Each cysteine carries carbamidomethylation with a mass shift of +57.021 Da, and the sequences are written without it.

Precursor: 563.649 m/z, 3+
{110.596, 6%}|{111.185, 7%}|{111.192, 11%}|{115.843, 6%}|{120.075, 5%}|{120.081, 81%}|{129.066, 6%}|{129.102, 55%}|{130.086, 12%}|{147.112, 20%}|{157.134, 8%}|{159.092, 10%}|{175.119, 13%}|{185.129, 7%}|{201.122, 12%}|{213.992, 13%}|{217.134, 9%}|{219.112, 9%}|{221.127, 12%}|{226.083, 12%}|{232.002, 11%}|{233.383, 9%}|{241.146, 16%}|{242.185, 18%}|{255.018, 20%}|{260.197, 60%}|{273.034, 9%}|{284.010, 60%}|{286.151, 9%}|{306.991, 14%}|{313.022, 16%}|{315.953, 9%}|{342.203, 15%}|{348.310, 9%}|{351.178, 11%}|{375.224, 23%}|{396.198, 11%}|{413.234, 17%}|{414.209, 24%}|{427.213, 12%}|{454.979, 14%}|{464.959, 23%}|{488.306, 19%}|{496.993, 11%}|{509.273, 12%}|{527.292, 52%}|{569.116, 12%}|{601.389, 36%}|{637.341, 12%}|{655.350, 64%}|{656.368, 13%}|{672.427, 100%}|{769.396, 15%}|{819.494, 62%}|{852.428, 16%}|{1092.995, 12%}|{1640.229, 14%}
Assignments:
- y1 +K, 147.112
- y2 +L, 260.197
- y3 +D, 375.224
- y4 +L, 488.306
- y5 +I, 601.389
- y6 +A, 672.427
- y7 +F, 819.494
- b2 +Q[Deamidated]R, 286.151
- b3 +Q, 414.209
- b4 +I, 527.292
- b5 +Q, 655.350
- b6 +N, 769.396
- y1-H2O, 129.102
- y1-NH3, 130.086
- y2-H2O, 242.185
- b3-H2O, 396.198
- b5-H2O, 637.341
- b7-H2O, 852.428
- b7-NH3 2+, 427.213
- AI-CO internal, 157.134
- AI internal, 185.129
- FA internal, 219.112
- ILD internal, 342.203
- imm F, 120.081
Peptide: Q[Deamidated]RQIQNTFAILDLK, probability 98%
Modified residues: deamidation on Q1
Molecular formula: C75H125N21O23
From protein: Uncharacterized protein C8orf74 (C8orf74, Q6P047)
Order taken from the database: Q1-R2

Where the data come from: The sample under study is from Homo sapiens. Acquired with HCD fragmentation.